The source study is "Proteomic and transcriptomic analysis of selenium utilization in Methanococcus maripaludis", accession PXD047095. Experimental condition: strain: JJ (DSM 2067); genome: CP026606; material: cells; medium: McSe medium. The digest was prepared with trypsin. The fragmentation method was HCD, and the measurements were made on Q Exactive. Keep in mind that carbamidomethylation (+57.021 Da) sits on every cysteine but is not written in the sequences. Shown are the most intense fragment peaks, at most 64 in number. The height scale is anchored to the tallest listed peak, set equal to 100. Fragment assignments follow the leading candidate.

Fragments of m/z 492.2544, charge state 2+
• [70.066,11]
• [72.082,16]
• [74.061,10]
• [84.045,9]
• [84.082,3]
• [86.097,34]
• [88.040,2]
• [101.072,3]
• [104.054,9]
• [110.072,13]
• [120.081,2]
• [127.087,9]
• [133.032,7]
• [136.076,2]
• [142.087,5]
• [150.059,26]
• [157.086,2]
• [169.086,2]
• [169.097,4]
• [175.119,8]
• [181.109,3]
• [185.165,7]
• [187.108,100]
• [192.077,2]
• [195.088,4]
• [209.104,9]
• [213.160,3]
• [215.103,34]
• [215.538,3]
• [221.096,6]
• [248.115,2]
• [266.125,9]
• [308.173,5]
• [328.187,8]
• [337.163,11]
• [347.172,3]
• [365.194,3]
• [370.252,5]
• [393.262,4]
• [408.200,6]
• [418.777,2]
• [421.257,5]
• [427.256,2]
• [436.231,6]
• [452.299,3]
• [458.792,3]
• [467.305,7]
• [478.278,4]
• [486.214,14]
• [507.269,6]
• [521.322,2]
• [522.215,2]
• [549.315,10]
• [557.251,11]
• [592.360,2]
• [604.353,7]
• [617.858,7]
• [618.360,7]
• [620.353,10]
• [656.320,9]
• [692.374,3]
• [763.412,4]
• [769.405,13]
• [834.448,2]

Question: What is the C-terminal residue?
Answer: M (methionine).

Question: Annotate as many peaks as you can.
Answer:
150.06	y1
221.10	y2
486.21	y5
557.25	y6
656.32	y7
769.41	y8
215.10	b2
328.19	b3
427.26	b4
692.37	b7
763.41	b8
834.45	b9
88.04	a1
187.11	a2
181.11	AH-CO internal
185.17	VL-CO internal
195.09	HG internal
209.10	AH internal
213.16	VL internal
266.13	AHG internal
308.17	VAH internal
337.16	AHGA internal
365.19	VAHG internal
421.26	LVAH internal
72.08	immonium V
86.10	immonium L/I
104.05	immonium M
110.07	immonium H

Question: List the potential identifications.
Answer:
1. DVLVAHGAAM | confident

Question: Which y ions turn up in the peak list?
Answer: y1, y2, y5, y6, y7 and y8.

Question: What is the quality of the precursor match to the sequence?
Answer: We calculate m/z 492.2526, so the error is +3.7 ppm.

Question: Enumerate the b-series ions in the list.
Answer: b2, b3, b4, b7, b8 and b9.